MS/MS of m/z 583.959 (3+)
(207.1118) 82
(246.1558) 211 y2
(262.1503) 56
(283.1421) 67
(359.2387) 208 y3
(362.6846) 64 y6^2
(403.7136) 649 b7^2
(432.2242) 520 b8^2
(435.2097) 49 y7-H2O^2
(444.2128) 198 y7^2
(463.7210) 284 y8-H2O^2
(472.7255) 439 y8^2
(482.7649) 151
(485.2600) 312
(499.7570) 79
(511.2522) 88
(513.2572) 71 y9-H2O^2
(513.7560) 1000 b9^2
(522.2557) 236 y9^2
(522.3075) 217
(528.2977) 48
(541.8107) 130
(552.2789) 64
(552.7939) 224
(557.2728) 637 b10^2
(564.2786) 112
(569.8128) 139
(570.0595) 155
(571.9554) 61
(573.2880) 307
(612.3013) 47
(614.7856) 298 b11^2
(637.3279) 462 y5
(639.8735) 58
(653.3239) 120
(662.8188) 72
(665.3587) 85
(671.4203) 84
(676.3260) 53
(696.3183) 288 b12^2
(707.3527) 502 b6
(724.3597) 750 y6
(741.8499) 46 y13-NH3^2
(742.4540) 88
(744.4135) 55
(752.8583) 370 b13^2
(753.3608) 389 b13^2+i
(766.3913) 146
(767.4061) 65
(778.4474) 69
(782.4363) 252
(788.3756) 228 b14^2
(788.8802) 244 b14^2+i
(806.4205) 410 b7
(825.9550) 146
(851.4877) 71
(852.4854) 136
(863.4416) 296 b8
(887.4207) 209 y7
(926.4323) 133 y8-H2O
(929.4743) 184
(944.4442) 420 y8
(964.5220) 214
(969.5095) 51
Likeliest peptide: IHIDPMVGYSDYIAR
Posterior probability: 99%
PTMs: none | Monoisotopic mass: 1748.8556 Da | Intensity explained: 69%

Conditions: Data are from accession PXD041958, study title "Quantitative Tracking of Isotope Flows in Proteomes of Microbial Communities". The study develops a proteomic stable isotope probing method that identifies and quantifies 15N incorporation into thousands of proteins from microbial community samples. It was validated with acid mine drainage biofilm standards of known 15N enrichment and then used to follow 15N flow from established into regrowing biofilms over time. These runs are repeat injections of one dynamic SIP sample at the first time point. Conditions of this sample: organism: acid mine drainage microbial community; material: biofilm; time: time point 0; setting: laboratory bioreactor, 40 °C, aerobic. The proteins had been digested by trypsin. Acquired on LTQ Orbitrap Velos with CID.